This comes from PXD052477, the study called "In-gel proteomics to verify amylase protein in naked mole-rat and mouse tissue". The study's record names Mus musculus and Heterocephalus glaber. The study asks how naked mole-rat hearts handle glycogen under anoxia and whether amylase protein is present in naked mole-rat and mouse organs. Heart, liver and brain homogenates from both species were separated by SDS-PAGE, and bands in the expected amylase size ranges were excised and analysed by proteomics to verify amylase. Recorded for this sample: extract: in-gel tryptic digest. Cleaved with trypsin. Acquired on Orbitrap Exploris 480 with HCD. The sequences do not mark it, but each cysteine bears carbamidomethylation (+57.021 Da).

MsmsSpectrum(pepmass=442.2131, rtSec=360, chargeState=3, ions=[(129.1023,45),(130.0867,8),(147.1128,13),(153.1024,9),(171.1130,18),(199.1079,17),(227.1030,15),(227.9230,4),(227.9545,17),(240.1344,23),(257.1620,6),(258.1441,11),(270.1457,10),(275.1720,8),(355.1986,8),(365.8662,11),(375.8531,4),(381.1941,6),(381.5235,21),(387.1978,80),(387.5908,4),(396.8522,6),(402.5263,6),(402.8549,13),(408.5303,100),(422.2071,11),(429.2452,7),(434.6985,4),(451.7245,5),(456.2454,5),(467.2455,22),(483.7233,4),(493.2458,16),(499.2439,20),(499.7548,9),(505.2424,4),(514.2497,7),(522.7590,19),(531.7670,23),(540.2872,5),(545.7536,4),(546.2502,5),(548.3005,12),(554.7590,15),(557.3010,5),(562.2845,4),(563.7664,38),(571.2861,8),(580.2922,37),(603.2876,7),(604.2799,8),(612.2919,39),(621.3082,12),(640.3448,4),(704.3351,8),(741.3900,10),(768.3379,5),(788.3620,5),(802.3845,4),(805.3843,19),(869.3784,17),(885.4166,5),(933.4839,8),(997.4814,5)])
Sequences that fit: {"TPEKTM(ox)QAM(ox)QK": "99%"}
Elemental formula: C53H93N15O20S2
Calculated monoisotopic mass: 1323.6163 Da
Explained intensity: 64%
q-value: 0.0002
Fragment ions: {"y(1)-H2O": 129.1023, "y(1)-NH3": 130.0867, "y(1)": 147.1128, "a(2)": 171.1130, "b(2)": 199.1079, "y(2)-H2O": 257.1620, "y(2)-NH3": 258.1441, "b(5)-H2O++": 270.1457, "y(2)": 275.1720, "internal PEK": 355.1986, "y(10)+++": 408.5303, "y(3)": 422.2071, "y(4)-CH4SO": 429.2452, "b(4)": 456.2454, "y(8)-CH4SO++": 467.2455, "y(4)": 493.2458, "y(8)++": 499.2439, "internal KTM(ox)Q": 505.2424, "y(9)-CH4SO++": 531.7670, "y(9)-H2O++": 554.7590, "y(5)-CH4SO": 557.3010, "y(9)++": 563.7664, "y(10)-CH4SO++": 580.2922, "y(10)-H2O++": 603.2876, "y(5)-NH3": 604.2799, "y(10)++": 612.2919, "y(5)": 621.3082, "b(6)": 704.3351, "y(6)": 768.3379, "y(7)-CH4SO": 805.3843, "y(7)": 869.3784, "b(8)-H2O": 885.4166, "y(8)-CH4SO": 933.4839, "y(8)": 997.4814}